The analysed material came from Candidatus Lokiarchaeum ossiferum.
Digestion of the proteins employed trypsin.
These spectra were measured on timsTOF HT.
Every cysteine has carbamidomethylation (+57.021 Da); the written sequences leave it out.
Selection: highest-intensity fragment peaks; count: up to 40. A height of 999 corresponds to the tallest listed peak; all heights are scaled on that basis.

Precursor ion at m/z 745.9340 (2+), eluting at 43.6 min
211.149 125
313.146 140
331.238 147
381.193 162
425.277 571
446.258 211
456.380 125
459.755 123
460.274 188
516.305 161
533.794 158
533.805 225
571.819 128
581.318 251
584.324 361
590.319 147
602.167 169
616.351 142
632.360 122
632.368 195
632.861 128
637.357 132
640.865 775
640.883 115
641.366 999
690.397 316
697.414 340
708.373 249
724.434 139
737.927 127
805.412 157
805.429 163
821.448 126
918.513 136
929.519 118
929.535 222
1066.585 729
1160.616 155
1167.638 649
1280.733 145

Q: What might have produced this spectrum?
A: PIITHQDLIELAK
How sure: high, 99%

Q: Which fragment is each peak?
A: 331.238 (y3 +LAK), 460.274 (y4 +E), 929.535 (y8), 1066.585 (y9 +H), 533.794 (y9++), 1167.638 (y10 +T), 584.324 (y10++), 1280.733 (y11 +I), 640.865 (y11++), 697.414 (y12++ +I), 425.277 (b4), 690.397 (b6 +HQ), 805.412 (b7 +D), 918.513 (b8 +L), 459.755 (b8++), 516.305 (b9++ +I), 1160.616 (b10 +E), 637.357 (b11++ +L), 632.360 (y11-NH3++), 571.819 (b10-H2O++), 632.861 (y11-NH3++ 13C), 641.366 (y11++ 13C)

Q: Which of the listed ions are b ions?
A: b4, b6, b7, b8, b9, b10 and b11.